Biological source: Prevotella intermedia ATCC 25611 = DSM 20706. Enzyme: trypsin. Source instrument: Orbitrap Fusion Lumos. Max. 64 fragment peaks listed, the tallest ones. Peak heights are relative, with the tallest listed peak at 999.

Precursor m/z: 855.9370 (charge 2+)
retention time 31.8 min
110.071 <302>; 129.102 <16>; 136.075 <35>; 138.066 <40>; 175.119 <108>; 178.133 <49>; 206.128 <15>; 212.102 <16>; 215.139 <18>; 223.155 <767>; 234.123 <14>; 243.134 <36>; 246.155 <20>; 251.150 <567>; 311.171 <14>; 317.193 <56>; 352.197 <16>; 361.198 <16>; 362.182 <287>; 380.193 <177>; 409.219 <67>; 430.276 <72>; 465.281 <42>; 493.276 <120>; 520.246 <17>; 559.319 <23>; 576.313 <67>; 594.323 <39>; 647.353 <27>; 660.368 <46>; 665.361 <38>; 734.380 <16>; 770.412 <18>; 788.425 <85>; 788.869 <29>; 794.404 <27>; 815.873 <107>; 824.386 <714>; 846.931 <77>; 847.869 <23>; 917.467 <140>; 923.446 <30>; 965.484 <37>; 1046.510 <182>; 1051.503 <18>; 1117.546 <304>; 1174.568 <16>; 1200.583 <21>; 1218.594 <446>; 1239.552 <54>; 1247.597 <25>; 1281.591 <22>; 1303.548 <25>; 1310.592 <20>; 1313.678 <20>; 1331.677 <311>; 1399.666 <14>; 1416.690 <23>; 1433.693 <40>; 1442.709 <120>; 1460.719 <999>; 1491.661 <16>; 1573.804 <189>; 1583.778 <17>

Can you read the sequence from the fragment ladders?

The precursor, m/z 855.9370 with charge state 2+, has neutral mass 1709.859 Da.

y series from the C-terminal end, starting value H2O + H+ (19.018):
y1 175.119: +156.101 = R
y2 246.155: +71.036 = A
y3 317.193: +71.038 = A
y4 430.276: +113.083 = L/I
y5 559.319: +129.043 = E
y6 660.368: +101.049 = T
y7 788.425: +128.057 = Q
y8 917.467: +129.042 = E
y9 1046.510: +129.043 = E
y10 1117.546: +71.036 = A
y11 1218.594: +101.048 = T
y12 1331.677: +113.083 = L/I
y13 1460.719: +129.042 = E
y14 1573.804: +113.085 = L/I
Spacing between the final y ion and MH+: 137.06 = H

b series, reading in from the N-terminus, initial value a proton (1.007):
b2 251.150: +250.143 = a gap consistent with H + L/I
b3 380.193: +129.043 = E
b4 493.276: +113.083 = L/I
b5 594.323: +101.047 = T
b6 665.361: +71.038 = A
b7 794.404: +129.043 = E
b8 923.446: +129.042 = E
b9 1051.503: +128.057 = Q
b11 1281.591: +230.088 = a gap consistent with E + T

The peptide in the match is HIELTAEEQTEIAAR, at 1709.858 Da by calculation. These steps cannot tell L from I.

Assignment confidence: firm
What each peak is: 1460.719 -> y13, 223.155 -> a2, 251.150 -> b2, 1218.594 -> y11, 1331.677 -> y12, 1117.546 -> y10, 110.071 -> imm(H), 362.182 -> b3-H2O, 1573.804 -> y14, 1046.510 -> y9, 380.193 -> b3, 917.467 -> y8, 1442.709 -> y13-H2O, 493.276 -> b4, 175.119 -> y1, 788.425 -> y7, 846.931 -> prec-H2O(2+), 430.276 -> y4, 576.313 -> b5-H2O, 317.193 -> y3, 660.368 -> y6, 465.281 -> a4, 594.323 -> b5, 665.361 -> b6, 243.134 -> int. IE, 923.446 -> b8, 794.404 -> b7, 647.353 -> b6-H2O, 559.319 -> y5, 1281.591 -> b11, 1200.583 -> y11-H2O, 246.155 -> y2, 1313.678 -> y12-H2O, 215.139 -> int. LT, 770.412 -> y7-H2O, 1051.503 -> b9, 352.197 -> a3
Further peaks fit a co-eluting peptide: MSGEC(+57.02)APNVSVSVSTSHTTISGGGSR (3+, m/z 855.72): 520.246 -> y6, 734.380 -> y8, 1247.597 -> y13, 1433.693 -> y15